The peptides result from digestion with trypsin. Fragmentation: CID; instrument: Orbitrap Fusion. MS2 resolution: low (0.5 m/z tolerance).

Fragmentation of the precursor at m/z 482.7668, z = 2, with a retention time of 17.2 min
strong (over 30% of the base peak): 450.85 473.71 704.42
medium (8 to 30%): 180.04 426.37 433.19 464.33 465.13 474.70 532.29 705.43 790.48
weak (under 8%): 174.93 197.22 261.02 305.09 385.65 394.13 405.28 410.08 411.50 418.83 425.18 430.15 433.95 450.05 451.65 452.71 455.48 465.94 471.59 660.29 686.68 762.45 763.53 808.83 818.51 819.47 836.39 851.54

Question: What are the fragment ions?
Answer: 704.42 = y7, 473.71 = parent-H2O++, 426.37 = y8++, 433.19 = b4, 705.43 = y7 M+1, 790.48 = a8, 532.29 = y5, 818.51 = b8, 305.09 = y3, 660.29 = b6, 819.47 = b8 M+1, 851.54 = y8, 261.02 = b2

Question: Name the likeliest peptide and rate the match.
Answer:
1. LM(+15.99)GDKVSAK, probability 0.95

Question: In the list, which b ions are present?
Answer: b2, b4, b6 and b8.